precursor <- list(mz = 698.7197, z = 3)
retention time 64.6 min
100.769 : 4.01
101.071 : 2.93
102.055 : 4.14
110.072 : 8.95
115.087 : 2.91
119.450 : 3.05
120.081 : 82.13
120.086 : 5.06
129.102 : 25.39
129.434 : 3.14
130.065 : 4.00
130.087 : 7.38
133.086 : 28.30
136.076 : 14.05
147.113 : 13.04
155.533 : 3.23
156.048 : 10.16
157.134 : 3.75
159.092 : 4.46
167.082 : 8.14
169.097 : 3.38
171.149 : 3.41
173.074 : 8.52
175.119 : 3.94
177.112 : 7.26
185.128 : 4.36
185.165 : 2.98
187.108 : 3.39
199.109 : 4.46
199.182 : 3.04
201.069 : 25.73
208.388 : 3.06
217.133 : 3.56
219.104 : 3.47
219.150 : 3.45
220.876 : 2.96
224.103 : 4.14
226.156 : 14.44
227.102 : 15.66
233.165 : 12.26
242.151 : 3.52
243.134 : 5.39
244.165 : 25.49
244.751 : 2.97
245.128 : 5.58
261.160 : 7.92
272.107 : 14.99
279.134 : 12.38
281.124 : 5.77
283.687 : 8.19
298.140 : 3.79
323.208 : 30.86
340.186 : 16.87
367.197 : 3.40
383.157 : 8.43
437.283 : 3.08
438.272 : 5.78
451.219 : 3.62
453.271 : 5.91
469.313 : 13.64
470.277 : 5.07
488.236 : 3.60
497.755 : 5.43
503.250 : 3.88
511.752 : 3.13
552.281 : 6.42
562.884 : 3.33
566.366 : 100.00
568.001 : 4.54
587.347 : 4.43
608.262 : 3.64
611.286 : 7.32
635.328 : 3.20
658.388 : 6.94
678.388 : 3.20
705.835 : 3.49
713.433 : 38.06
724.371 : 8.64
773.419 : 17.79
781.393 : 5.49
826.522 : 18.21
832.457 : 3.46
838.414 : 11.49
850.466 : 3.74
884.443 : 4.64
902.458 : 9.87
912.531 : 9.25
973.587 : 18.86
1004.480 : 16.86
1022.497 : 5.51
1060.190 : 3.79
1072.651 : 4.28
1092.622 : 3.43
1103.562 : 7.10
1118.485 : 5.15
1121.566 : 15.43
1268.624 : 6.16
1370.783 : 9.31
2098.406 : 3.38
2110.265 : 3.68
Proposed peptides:
1. CPAPELLGGPSVFLFPPKPK	0.98
PTMs: none; Elemental formula: C101H156N22O24S; Calculated mass: 2093.1384 Da; Mass error: -0.5 ppm; Bonds covered: 14 of 19; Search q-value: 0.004; Residues whose order the peaks leave open: C1-P2, P4-L6, P10-S11, P17-K18
Fragment ions: 147.113 (y1), 244.165 (y2), 469.313 (y4), 566.366 (y5), 283.687 (y5(2+)), 713.433 (y6), 826.522 (y7), 973.587 (y8), 1072.651 (y9), 1370.783 (y13), 201.069 (b2), 272.107 (b3), 611.286 (b6), 724.371 (b7), 781.393 (b8), 838.414 (b9), 1022.497 (b11), 1121.566 (b12), 1268.624 (b13), 129.102 (y1-18), 130.087 (y1-17), 226.156 (y2-18), 1004.480 (b11-18), 1103.562 (b12-18), 173.074 (a2), 169.097 (internal PA), 187.108 (internal SV), 199.109 (internal PE-28), 217.133 (internal FP-28), 227.102 (internal PE), 233.165 (internal FL-28), 243.134 (internal EL), 245.128 (internal FP), 261.160 (internal FL), 298.140 (internal APE), 323.208 (internal PPK), 340.186 (internal PEL), 453.271 (internal PELL), 470.277 (internal FPPK), 102.055 (E immonium), 120.081 (F immonium)

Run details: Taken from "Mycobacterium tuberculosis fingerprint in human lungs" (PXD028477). Species listed for the study: Homo sapiens and Mycobacterium tuberculosis H37Rv. Sample details: material: exhaled breath condensate; extract: total protein, trypsin digest. Cleaved with trypsin. Instrument | Q Exactive HF-X.